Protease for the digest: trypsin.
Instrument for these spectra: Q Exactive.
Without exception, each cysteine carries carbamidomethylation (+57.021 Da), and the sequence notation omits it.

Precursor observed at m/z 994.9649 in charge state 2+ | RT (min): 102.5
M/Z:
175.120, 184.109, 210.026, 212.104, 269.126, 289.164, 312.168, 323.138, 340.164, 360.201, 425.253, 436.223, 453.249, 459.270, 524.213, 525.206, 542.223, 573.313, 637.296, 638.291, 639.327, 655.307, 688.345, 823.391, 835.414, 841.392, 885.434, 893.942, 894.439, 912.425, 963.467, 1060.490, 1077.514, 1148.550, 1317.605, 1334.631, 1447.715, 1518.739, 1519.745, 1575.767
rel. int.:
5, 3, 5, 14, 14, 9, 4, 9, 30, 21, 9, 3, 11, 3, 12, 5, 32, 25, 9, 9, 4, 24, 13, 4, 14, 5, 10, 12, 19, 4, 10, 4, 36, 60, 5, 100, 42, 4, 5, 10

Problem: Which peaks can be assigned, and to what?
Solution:
- 175.120: y1
- 289.164: y2
- 360.201: y3
- 459.270: y4
- 573.313: y5
- 688.345: y6
- 835.414: y7
- 963.467: y8
- 1077.514: y9
- 1148.550: y10
- 1334.631: y11
- 1447.715: y12
- 1518.739: y13
- 1575.767: y14
- 893.942: y16²⁺
- 542.223: b6
- 655.307: b7
- 841.392: b8
- 912.425: b9
- 1060.490: y9-NH3
- 1317.605: y11-NH3
- 885.434: y16-NH3²⁺
- 524.213: b6-H2O
- 637.296: b7-H2O
- 184.109: PN-CO internal
- 212.104: PN internal
- 269.126: PNG internal
- 340.164: PNGA internal
- 453.249: PNGAI internal
- 639.327: PNGAIW internal
- 894.439: y16²⁺ iso1
- 1519.745: y13 iso1

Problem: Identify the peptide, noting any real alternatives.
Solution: SDPNGAIWANQFDNVANR [99%]

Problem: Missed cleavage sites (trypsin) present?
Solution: None.

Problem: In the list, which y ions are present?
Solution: y1, y2, y3, y4, y5, y6, y7, y8, y9, y10, y11, y12, y13, y14 and y16.

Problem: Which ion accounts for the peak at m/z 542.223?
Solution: The peak at m/z 542.223 is assigned to b6, which represents the first 6 residues (SDPNGA), charge 1+.

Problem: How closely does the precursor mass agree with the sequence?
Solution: We calculate m/z 994.9641, so the error is +0.8 ppm.